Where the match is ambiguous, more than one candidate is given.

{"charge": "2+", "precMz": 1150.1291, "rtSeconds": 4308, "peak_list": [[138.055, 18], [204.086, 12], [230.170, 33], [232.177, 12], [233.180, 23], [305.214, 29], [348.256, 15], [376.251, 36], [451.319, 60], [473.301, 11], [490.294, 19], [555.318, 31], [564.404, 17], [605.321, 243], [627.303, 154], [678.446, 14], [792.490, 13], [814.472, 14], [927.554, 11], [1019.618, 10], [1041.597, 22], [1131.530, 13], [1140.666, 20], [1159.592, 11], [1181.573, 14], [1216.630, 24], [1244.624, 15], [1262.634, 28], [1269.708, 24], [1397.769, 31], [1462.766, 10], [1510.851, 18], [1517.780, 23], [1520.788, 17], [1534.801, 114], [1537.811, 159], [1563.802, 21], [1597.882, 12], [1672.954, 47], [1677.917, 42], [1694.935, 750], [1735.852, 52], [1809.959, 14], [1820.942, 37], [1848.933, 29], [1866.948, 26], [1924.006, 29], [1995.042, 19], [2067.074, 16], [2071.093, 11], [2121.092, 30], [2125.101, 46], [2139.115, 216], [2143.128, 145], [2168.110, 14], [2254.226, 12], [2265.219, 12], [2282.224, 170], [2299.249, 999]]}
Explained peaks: -
Proposed peptide: unassigned

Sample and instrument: Species: Rattus norvegicus. Sample conditions: material: hippocampus; time: aged (70 weeks old at start); tmt mix: ethanol gavage and water gavage rats; fraction: 23. Protein cleavage by trypsin. The measurements were made on Q Exactive HF.